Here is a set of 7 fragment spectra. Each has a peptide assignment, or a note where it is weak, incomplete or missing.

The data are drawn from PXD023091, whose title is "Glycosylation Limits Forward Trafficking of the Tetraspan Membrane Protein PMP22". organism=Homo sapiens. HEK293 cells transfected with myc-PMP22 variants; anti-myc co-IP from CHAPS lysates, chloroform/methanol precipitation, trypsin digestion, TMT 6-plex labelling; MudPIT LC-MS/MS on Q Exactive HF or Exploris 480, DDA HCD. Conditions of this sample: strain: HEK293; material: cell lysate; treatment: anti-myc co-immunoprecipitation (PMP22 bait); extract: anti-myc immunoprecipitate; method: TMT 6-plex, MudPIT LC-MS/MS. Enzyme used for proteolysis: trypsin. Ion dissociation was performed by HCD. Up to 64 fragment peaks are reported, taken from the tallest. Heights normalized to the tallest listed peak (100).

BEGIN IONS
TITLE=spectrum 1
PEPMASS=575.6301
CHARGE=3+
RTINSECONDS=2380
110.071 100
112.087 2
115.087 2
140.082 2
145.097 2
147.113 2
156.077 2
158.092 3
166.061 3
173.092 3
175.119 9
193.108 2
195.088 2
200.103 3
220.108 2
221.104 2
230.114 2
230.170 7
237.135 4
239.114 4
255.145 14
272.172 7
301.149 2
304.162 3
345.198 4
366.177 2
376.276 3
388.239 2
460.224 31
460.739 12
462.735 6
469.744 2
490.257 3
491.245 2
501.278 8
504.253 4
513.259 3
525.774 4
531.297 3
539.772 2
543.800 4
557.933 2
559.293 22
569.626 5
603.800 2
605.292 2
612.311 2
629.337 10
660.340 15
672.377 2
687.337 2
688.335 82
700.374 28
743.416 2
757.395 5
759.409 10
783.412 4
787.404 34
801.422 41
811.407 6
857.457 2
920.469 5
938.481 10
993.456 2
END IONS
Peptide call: [TMT6plex]-DDVEVHTAQTQPR (very strong)
PTMs: a TMT 6/10/11-plex tag on the N-terminus | Molecular formula: C69[13C]4H118N21[15N]O26 | Precursor mass error: -0.4 ppm
Marked peaks: imm H (110.071) | imm R-NH3 (112.087) | int. TA-CO (145.097) | y1-NH3 (158.092) | int. TA (173.092) | y1 (175.119) | int. AQ (200.103) | int. HT-H2O (221.104) | int. QT (230.114) | whole tag (230.170) | int. VH (237.135) | int. HT (239.114) | y2-NH3 (255.145) | y2 (272.172) | int. TAQ (301.149) | b1 (345.198) | int. EVH (366.177) | b2 (460.224) | y8-H2O²⁺ (460.739) | b6²⁺ (462.735) | y8²⁺ (469.744) | y4 (501.278) | b7-H2O²⁺ (504.253) | b7²⁺ (513.259) | a3 (531.297) | b8-H2O²⁺ (539.772) | b3 (559.293) | parent-H2O³⁺ (569.626) | b9-H2O²⁺ (603.800) | y5-NH3 (612.311) | y5 (629.337) | a4 (660.340) | b4 (688.335) | y6 (700.374) | a5 (759.409) | y7-H2O (783.412) | b5 (787.404) | y7 (801.422) | y8-H2O (920.469) | y8 (938.481)

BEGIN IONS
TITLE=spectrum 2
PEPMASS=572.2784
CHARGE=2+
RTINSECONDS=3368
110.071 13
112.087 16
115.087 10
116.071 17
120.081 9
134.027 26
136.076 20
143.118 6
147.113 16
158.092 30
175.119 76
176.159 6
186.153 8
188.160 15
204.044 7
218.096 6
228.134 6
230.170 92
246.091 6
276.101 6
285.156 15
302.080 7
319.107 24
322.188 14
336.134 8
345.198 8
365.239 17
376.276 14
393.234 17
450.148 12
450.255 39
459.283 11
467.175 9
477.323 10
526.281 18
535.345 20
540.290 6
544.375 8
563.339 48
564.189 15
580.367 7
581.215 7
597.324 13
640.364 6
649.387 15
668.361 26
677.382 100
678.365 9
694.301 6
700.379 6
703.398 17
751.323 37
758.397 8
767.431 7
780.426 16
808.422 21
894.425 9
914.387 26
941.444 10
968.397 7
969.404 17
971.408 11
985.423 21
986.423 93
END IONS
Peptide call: [TMT6plex]-YGLNMC[Carbamidomethyl]R[Deamidated] (moderate) or [TMT6plex]-YGLN[Deamidated]MC[Carbamidomethyl]R (very weak)
Localization is not certain.
Marked peaks (best match): imm Y (136.076) | y1-H2O (158.092) | whole tag (230.170) | int. GLN (285.156) | y2-NH3 (319.107) | y2 (336.134) | a1 (365.239) | b1 (393.234) | y3-NH3 (450.148) | b2 (450.255) | y3 (467.175) | a3 (535.345) | b3 (563.339) | y4-NH3 (564.189) | y4 (581.215) | a4 (649.387) | b4 (677.382) | y5 (694.301) | y6 (751.323) | a5 (780.426) | b5 (808.422)

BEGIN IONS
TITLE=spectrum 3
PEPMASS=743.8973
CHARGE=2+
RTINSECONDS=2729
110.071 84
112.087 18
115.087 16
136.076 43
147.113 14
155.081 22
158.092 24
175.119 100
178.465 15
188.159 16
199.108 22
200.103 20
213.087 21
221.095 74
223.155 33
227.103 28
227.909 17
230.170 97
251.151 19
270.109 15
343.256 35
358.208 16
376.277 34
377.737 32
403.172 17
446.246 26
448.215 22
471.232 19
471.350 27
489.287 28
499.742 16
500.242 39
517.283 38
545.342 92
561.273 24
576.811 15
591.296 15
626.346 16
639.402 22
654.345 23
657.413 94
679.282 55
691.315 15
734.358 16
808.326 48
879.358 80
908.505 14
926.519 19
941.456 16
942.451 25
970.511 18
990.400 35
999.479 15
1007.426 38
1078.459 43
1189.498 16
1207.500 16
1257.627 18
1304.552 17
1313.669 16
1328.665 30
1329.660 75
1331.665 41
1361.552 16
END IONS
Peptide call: [TMT6plex]-SEAHTADGISIR with an M+1 precursor (very strong)
PTMs: a TMT 6/10/11-plex tag on the N-terminus | Molecular formula: C59[13C]4H105N18[15N]O22
Marked peaks: imm H (110.071) | imm R-NH3 (112.087) | y1-NH3 (158.092) | y1 (175.119) | whole tag (230.170) | y3-NH3 (358.208) | b2 (446.246) | b7²⁺ (471.232) | a3 (489.287) | b8²⁺ (499.742) | b8²⁺ M+1 (500.242) | b3 (517.283) | y5 (545.342) | a4 (626.346) | b4 (654.345) | b7 (941.456) | b7 M+1 (942.451)

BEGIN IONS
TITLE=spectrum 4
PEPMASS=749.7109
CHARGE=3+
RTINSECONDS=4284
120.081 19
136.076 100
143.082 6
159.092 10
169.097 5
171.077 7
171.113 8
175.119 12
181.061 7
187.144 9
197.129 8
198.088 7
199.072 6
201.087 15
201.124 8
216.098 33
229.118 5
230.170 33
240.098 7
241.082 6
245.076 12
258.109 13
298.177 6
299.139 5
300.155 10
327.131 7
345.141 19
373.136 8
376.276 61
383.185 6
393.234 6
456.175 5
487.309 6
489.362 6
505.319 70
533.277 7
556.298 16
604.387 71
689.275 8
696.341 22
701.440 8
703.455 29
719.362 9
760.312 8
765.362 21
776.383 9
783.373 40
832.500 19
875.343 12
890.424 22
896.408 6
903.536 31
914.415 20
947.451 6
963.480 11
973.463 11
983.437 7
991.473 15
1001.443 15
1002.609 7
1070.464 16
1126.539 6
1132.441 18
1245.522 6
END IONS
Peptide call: SQESQEADEQLVAEVVEK[TMT6plex] (very strong)
PTMs: a TMT 6/10/11-plex tag on K18 | Molecular formula: C91[13C]4H156N23[15N]O38 | Precursor mass error: -0.4 ppm
Marked peaks: int. VA (171.113) | b2-H2O (198.088) | b2-NH3 (199.072) | int. EA (201.087) | int. EV-CO (201.124) | b2 (216.098) | int. EV (229.118) | whole tag (230.170) | int. QE-H2O (240.098) | int. DE (245.076) | int. QE (258.109) | int. VAE (300.155) | b3-H2O (327.131) | b3 (345.141) | int. DEQ (373.136) | y1 (376.276) | y2-H2O (487.309) | y2 (505.319) | y3 (604.387) | b6 (689.275) | y4 (703.455) | b7 (760.312) | y5 (832.500) | b8 (875.343) | y6 (903.536) | y7 (1002.609) | b10 (1132.441) | b11 (1245.522)

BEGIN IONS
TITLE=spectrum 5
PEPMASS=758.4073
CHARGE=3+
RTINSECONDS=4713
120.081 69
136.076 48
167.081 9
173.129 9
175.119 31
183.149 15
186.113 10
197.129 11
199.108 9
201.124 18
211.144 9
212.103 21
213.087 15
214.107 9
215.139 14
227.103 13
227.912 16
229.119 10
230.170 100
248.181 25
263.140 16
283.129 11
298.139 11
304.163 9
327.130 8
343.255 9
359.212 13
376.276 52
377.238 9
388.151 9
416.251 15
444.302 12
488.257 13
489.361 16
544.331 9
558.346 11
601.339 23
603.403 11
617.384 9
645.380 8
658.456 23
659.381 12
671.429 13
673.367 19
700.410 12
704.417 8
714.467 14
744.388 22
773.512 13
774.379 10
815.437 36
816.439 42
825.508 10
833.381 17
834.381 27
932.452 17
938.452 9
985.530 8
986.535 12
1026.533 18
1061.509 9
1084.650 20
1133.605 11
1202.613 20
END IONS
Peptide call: [TMT6plex]-EELVDPNIFIQPITEER with an M+2 precursor (very strong)
PTMs: a TMT 6/10/11-plex tag on the N-terminus | Molecular formula: C99[13C]4H164N23[15N]O33
Marked peaks: imm F (120.081) | y1 (175.119) | whole tag (230.170) | y2 (304.163) | int. DPN (327.130) | b1 (359.212) | b2 (488.257) | b3 (601.339) | b4 (700.410) | y6 (744.388) | b5 (815.437) | b5 M+1 (816.439) | y8 (985.530) | y8 M+1 (986.535) | b7 (1026.533)

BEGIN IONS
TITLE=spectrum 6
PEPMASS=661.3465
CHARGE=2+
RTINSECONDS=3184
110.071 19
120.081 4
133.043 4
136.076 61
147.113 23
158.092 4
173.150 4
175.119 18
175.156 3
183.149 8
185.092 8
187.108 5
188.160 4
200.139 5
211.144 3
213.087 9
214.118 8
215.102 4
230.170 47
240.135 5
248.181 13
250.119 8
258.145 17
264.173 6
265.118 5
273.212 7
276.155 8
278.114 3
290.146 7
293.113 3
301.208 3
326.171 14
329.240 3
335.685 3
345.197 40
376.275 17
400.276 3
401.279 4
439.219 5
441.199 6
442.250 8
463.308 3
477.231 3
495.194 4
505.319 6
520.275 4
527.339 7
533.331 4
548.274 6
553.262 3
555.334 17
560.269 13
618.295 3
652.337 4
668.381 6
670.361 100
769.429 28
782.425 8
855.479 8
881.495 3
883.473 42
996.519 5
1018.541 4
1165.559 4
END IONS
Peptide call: DPIDVNYEK[TMT6plex] (strong)
PTMs: a TMT 6/10/11-plex tag on K9 | Molecular formula: C56[13C]4H93N12[15N]O20 | Precursor mass error: +1.5 ppm
Marked peaks: imm Y (136.076) | a2 (185.092) | b2 (213.087) | whole tag (230.170) | b3 (326.171) | y1 (376.275) | b4 (441.199) | y2 (505.319) | parent-H2O²⁺ (652.337) | y3 (668.381) | y4 (782.425) | y5 (881.495) | y6 (996.519)

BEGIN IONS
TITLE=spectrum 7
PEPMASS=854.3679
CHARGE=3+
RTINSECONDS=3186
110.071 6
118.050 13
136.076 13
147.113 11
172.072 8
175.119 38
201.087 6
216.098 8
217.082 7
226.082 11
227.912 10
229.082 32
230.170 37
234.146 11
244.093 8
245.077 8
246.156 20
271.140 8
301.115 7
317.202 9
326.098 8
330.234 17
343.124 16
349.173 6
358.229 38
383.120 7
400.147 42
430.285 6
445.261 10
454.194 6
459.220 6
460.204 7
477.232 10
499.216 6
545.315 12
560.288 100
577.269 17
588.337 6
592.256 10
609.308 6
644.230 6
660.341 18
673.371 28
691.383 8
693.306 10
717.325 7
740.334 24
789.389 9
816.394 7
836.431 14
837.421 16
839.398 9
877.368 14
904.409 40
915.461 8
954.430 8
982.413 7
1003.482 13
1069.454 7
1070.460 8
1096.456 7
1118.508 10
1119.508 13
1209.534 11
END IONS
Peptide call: [TMT6plex]-SIDDEDVDENEDDVYGNSSGR with an M+2 precursor (very strong)
PTMs: a TMT 6/10/11-plex tag on the N-terminus | Molecular formula: C99[13C]4H156N27[15N]O48
Marked peaks: imm Y (136.076) | y1 (175.119) | whole tag (230.170) | b1 (317.202) | b2 (430.285) | b3 (545.315) | y6 (577.269) | b4 (660.341) | y7 (740.334) | b5 (789.389) | y8 (839.398) | b6 (904.409) | y9 (954.430) | b7 (1003.482) | y10 (1069.454) | y10 M+1 (1070.460) | b8 (1118.508) | b8 M+1 (1119.508)